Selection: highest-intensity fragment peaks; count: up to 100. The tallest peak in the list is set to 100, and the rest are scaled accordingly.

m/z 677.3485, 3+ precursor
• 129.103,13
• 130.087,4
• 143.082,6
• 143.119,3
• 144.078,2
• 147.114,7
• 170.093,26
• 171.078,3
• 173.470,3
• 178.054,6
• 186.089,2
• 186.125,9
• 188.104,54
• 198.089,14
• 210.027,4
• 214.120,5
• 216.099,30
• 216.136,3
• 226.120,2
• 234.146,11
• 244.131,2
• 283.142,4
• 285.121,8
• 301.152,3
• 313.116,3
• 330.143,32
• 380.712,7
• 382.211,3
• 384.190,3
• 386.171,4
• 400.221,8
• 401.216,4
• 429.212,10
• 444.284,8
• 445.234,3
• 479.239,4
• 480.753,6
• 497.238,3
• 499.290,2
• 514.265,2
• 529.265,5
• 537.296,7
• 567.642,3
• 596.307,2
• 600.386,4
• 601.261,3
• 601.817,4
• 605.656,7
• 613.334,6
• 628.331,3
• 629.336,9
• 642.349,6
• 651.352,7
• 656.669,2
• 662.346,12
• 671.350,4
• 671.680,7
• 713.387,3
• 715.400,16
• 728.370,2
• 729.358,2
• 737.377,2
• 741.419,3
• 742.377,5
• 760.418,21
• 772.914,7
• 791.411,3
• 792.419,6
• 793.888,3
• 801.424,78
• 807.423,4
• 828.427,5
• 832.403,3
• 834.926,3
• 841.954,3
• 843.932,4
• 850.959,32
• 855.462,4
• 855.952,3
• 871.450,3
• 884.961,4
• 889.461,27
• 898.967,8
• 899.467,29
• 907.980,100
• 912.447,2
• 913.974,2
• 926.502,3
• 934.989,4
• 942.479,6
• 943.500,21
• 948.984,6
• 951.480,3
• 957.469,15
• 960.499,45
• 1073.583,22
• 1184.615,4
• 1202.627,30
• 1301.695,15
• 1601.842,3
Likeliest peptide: [Carbamidomethyl]-SANVGDKVEIAEC[Carbamidomethyl]RPISK, 85%
Calculated monoisotopic mass: 2029.0262 Da
Mass error: -1.3 ppm
Explained intensity: 82%
Bonds covered: 16 of 17
Precursor neutral mass: 2029.024 Da
Peaks accounted for:
129.10	y1-H2O
130.09	y1-NH3
147.11	y1
186.09	int AN
186.13	int NV-CO
188.10	a2
198.09	b2-H2O
214.12	int NV
216.10	b2
216.14	y2-H2O
234.15	y2
244.13	int DK
301.15	int GDK
313.12	b3-NH3
330.14	b3
380.71	y6++
386.17	int NVGD
400.22	int VGDK
401.22	a4
429.21	b4
444.28	y4
445.23	y7++
479.24	b9++
480.75	y8++
537.30	y9++
567.64	y15+++
600.39	y5
601.26	b6
601.82	y10++
605.66	y16+++
629.34	y17+++
642.35	y11-H2O++
651.35	y11++
671.35	precursor-H2O+++
671.68	precursor-NH3+++
715.40	y12++
729.36	b7
760.42	y6
772.91	y13++
792.42	y14-H2O++
793.89	b14++
801.42	y14++
828.43	b8
841.95	y15-H2O++
850.96	y15++
871.45	y7-H2O
889.46	y7
899.47	y16-NH3++
907.98	y16++
934.99	y17-NH3++
942.48	b17++
943.50	y17++
957.47	b9
960.50	y8
1073.58	y9
1184.62	y10-H2O
1202.63	y10
1301.70	y11
1601.84	y14

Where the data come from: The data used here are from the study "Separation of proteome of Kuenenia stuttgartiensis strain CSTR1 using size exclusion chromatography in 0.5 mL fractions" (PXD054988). Sample species: Candidatus Kuenenia stuttgartensis. Sample details: run type: fraction series; strain: CSTR1; material: cell extract; extract: size exclusion fraction F3 (0.5 mL); fraction: F3. Proteins were subjected to digestion with trypsin. Which instrument and fragmentation? Orbitrap Fusion and HCD.